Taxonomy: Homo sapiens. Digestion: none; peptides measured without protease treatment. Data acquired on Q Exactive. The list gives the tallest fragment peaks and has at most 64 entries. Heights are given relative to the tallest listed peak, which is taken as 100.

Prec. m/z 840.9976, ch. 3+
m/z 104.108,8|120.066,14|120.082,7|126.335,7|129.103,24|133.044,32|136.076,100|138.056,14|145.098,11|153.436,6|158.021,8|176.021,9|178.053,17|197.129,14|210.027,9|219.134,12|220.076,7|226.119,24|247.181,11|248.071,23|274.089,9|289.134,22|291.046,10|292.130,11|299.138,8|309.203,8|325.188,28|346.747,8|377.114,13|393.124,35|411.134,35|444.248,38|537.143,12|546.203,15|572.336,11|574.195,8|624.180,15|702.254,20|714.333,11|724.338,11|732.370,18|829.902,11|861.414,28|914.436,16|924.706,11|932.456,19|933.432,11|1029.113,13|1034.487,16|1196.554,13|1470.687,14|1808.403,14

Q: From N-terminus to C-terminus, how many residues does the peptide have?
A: The peptide is 20 residues long.

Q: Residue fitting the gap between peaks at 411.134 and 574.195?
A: Gap of 163.061 observed, consistent with residue mass 163.063 for tyrosine (Y).

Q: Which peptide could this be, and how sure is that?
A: {"C[+57.0215]SYYQSC[+57.0215]C[+57.0215]TDYTAEC[+57.0215]KPQVT": "99%"}

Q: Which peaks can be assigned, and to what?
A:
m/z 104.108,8 [?]|120.066,14 [y1]|120.082,7 [?]|126.335,7 [?]|129.103,24 [?]|133.044,32 [a1]|136.076,100 [imm Y]|138.056,14 [?]|145.098,11 [?]|153.436,6 [?]|158.021,8 [?]|176.021,9 [?]|178.053,17 [?]|197.129,14 [?]|210.027,9 [?]|219.134,12 [y2]|220.076,7 [a2]|226.119,24 [internal PQ]|247.181,11 [?]|248.071,23 [b2]|274.089,9 [?]|289.134,22 [internal C[+57.0215]K]|291.046,10 [?]|292.130,11 [internal YQ]|299.138,8 [?]|309.203,8 [?]|325.188,28 [internal PQV]|346.747,8 [?]|377.114,13 [internal C[+57.0215]TD]|393.124,35 [b3-H2O]|411.134,35 [b3]|444.248,38 [y4]|537.143,12 [internal C[+57.0215]C[+57.0215]TD]|546.203,15 [a4]|572.336,11 [y5]|574.195,8 [b4]|624.180,15 [?]|702.254,20 [b5]|714.333,11 [?]|724.338,11 [?]|732.370,18 [y6]|829.902,11 [?]|861.414,28 [y7]|914.436,16 [y8-H2O]|924.706,11 [?]|932.456,19 [y8]|933.432,11 [?]|1029.113,13 [?]|1034.487,16 [?]|1196.554,13 [y10]|1470.687,14 [?]|1808.403,14 [?]

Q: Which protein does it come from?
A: Vitronectin (VTN, P04004), residues 44 to 63.

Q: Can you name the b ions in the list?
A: b2, b3, b4 and b5.